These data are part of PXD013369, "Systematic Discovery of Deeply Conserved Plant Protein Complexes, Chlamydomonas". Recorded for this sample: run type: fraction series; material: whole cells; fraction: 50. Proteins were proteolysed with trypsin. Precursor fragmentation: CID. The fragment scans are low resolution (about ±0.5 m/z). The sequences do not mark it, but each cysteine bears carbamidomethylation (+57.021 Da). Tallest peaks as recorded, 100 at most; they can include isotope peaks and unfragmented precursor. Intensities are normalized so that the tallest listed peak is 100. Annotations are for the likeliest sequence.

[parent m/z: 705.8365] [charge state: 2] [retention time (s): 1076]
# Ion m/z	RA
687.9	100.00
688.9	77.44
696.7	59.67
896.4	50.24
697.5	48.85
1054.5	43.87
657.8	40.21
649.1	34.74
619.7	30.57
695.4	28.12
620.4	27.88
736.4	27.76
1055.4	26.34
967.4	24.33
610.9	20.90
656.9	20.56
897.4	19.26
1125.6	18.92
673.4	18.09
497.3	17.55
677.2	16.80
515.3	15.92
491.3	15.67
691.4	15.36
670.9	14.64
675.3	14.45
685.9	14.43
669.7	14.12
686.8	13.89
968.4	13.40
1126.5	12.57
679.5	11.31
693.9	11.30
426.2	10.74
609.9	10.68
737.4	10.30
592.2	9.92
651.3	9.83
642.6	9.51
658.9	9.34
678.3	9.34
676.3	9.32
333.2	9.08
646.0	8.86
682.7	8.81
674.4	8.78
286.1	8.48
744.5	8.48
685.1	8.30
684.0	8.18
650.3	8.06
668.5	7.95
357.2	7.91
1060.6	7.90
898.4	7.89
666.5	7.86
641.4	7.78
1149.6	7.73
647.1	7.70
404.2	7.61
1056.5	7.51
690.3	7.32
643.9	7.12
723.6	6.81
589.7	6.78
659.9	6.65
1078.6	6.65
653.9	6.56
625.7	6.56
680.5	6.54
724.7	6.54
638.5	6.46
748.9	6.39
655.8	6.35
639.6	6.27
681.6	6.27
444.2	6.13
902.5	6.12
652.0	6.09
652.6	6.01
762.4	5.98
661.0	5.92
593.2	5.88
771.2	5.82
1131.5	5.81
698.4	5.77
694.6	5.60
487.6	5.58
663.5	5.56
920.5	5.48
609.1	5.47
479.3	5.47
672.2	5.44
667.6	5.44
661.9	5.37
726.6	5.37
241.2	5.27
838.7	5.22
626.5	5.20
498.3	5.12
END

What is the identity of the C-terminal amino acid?
R, arginine.

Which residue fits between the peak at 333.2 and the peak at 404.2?
The two peaks differ by 71.0; this matches alanine (A), residue mass 71.0.

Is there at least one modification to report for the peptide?
No, none to report.

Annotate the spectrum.
  333.2 y3
  404.2 y4
  491.3 y5
  592.2 y6
  736.4 y8
  896.4 y9
  967.4 y10
  1054.5 y11
  1125.6 y12
  619.7 y13^2
  286.1 b3
  357.2 b4
  444.2 b5
  515.3 b6
  675.3 b7
  762.4 b8
  920.5 b10
  1078.6 b12
  1149.6 b13
  426.2 b5-H2O
  497.3 b6-H2O
  902.5 b10-H2O
  1060.6 b12-H2O
  1131.5 b13-H2O
  696.7 precursor-H2O^2
  737.4 y8 13C
  897.4 y9 13C
  968.4 y10 13C
  1055.4 y11 13C
  1126.5 y12 13C

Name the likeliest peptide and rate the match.
TALASACSGTSAASR (99%)

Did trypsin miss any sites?
Count: 0.

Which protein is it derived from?
Putative copper assimilation accessory protein (CTR3, A8IAT7), residues 33 to 47.

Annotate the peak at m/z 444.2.
What appears at m/z 444.2 is b5, namely the first 5 residues (TALAS), charge 1+.

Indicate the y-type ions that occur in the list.
y3, y4, y5, y6, y8, y9, y10, y11, y12 and y13.